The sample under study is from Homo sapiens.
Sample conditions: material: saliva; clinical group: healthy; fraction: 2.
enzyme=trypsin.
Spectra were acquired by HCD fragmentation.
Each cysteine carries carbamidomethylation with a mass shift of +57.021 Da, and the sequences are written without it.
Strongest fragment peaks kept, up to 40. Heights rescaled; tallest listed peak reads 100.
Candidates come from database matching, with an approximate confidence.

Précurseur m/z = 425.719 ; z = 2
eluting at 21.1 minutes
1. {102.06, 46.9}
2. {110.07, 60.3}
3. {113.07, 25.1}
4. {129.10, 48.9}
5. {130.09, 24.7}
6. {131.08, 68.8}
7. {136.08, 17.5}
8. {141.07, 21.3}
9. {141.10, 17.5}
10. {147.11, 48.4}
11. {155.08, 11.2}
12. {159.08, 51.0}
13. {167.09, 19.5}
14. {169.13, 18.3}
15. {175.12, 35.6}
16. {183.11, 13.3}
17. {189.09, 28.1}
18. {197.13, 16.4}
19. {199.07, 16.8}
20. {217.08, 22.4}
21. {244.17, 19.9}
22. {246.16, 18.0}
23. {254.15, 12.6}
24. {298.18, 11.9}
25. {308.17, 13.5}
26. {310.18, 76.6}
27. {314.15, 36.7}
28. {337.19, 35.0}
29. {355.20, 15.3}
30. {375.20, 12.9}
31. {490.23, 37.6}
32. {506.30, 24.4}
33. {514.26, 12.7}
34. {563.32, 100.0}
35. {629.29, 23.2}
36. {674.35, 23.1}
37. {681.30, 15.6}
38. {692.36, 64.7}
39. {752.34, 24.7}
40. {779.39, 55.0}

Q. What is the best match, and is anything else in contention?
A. ASQ[+0.9840]GPVYK (0.99)

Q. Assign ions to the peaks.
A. [(147.11, "y1"), (310.18, "y2"), (506.30, "y4"), (563.32, "y5"), (692.36, "y6"), (779.39, "y7"), (159.08, "b2"), (129.10, "y1-H2O"), (130.09, "y1-NH3"), (141.07, "b2-H2O"), (131.08, "a2"), (155.08, "int. GP"), (169.13, "int. PV-CO"), (189.09, "int. SQ[+0.9840]-CO"), (197.13, "int. PV"), (199.07, "int. SQ[+0.9840]-H2O"), (217.08, "int. SQ[+0.9840]"), (254.15, "int. GPV"), (136.08, "Y immonium")]

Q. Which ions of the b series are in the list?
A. b2.